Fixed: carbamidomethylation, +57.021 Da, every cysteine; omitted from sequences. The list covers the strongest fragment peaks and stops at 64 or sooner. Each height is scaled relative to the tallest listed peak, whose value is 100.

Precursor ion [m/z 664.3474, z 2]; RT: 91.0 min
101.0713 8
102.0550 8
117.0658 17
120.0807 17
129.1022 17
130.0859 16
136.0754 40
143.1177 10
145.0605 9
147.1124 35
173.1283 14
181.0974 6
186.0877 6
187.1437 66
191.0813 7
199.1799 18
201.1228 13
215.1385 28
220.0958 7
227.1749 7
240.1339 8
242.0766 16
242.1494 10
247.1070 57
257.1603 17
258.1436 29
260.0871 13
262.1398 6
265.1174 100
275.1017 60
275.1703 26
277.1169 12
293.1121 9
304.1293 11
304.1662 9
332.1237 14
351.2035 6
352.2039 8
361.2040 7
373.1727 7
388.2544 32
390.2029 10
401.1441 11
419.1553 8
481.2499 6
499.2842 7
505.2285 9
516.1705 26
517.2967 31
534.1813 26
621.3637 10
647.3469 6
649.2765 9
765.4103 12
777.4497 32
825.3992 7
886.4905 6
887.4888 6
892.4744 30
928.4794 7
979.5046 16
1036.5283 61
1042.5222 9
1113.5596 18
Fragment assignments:
102.0550  imm E
129.1022  y1-H2O
130.0859  y1-NH3
136.0754  imm Y
147.1124  y1
187.1437  a2
215.1385  b2
765.4103  y6
928.4794  y7
1042.5222  y8
1113.5596  y9
Candidates:
* TLANYYENLVK | 90%
Modifications: none | Monoisotopic mass: 1326.6820 Da | Bonds covered: 5 of 10 | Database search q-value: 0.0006 | Neutral mass: 1326.680 Da | Cleavage: one end was not made by the enzyme

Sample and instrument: Proteins were cut into peptides with trypsin. MS/MS fragmentation: HCD.